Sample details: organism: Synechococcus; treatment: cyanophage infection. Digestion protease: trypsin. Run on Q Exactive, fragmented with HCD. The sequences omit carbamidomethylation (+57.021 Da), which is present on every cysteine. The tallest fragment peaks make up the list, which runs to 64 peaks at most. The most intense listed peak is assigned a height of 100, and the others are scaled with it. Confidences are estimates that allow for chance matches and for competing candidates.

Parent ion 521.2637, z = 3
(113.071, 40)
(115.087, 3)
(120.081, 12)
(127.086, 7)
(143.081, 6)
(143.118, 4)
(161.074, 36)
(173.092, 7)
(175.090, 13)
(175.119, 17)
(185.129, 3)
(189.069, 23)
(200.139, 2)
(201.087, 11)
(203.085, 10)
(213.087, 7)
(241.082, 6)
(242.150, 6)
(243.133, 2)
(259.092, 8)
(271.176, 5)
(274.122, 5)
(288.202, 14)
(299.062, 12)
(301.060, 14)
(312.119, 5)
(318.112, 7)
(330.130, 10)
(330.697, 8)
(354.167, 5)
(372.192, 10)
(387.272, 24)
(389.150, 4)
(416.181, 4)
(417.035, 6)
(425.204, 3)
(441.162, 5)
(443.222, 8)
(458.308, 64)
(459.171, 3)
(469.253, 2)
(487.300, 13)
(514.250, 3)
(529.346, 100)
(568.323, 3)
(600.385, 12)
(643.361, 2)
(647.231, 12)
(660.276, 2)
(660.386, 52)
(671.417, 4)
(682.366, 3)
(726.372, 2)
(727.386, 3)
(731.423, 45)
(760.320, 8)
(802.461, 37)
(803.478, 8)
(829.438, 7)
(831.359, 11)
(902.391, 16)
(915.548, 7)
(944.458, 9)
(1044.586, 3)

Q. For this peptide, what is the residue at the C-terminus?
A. It is arginine (R).

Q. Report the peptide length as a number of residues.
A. 15 residues in total.

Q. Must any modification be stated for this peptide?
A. No, there is none to report.

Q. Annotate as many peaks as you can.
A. 175.12 (y1), 288.20 (y2), 387.27 (y3), 458.31 (y4), 529.35 (y5), 660.39 (y6), 330.70 (y6++), 731.42 (y7), 802.46 (y8), 915.55 (y9), 1044.59 (y10), 189.07 (b2), 318.11 (b3), 389.15 (b4), 647.23 (b6), 760.32 (b7), 831.36 (b8), 902.39 (b9), 271.18 (y2-NH3), 643.36 (y6-NH3), 161.07 (a2), 115.09 (int. AA-CO), 143.08 (int. AA), 173.09 (int. EA-CO), 175.09 (int. AM-CO), 185.13 (int. LA), 201.09 (int. EA), 203.09 (int. AM), 241.08 (int. EE-H2O), 242.15 (int. AAV), 243.13 (int. EL), 259.09 (int. EE), 274.12 (int. AAM), 312.12 (int. EAE-H2O), 330.13 (int. EAE), 459.17 (int. EAEE)

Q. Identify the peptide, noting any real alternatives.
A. GMEAEELAAMAAVLR
Conf.: high
Competing matches: none found

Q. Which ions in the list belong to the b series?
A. b2, b3, b4, b6, b7, b8 and b9.

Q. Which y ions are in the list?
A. y1, y2, y3, y4, y5, y6, y7, y8, y9 and y10.

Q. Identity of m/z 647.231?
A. m/z 647.231, ion b6, the first 6 residues (GMEAEE), charge 1+.